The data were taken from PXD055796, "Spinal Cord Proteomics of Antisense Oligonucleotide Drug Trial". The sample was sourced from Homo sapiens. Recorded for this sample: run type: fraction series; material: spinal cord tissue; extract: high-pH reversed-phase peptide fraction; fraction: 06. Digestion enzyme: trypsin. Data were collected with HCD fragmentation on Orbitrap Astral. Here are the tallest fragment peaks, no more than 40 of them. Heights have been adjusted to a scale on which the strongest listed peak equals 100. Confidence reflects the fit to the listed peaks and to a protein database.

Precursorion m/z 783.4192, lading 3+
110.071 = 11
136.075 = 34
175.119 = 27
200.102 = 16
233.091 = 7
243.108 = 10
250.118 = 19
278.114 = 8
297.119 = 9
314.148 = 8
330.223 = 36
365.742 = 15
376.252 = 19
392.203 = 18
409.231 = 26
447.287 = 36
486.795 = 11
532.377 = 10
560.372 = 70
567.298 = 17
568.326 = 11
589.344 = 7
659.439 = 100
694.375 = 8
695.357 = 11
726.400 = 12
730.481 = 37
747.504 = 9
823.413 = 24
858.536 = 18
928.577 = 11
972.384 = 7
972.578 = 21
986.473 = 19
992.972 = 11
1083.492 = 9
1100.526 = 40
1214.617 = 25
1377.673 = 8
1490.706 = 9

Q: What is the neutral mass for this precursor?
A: Neutral mass = 3 × (m/z − 1.00728) = 2347.236 Da.

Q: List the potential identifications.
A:
  [TMTpro]-AALVAQNYINYQQGTPHR	very strong, 99%

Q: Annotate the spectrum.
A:
* 110.071 = imm(H)
* 136.075 = imm(Y)
* 175.119 = y1
* 200.102 = internal AQ
* 243.108 = internal QN
* 250.118 = internal NY-CO
* 278.114 = internal NY
* 314.148 = internal AQN
* 376.252 = b1
* 392.203 = y3-NH3
* 409.231 = y3
* 447.287 = b2
* 532.377 = a3
* 560.372 = b3
* 567.298 = y5
* 659.439 = b4
* 695.357 = y6
* 730.481 = b5
* 823.413 = y7
* 858.536 = b6
* 972.578 = b7
* 986.473 = y8
* 1083.492 = y9-NH3
* 1100.526 = y9
* 1490.706 = y12

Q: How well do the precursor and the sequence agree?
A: Error in ppm: 0.0 (calculated m/z 783.4192).

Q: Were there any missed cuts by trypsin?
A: No site was missed.

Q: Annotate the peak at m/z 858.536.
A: It is b6 at m/z 858.536: the first 6 residues (AALVAQ), charge 1+.

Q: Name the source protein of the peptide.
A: Latexin (LXN, Q9BS40), residues 13 to 30.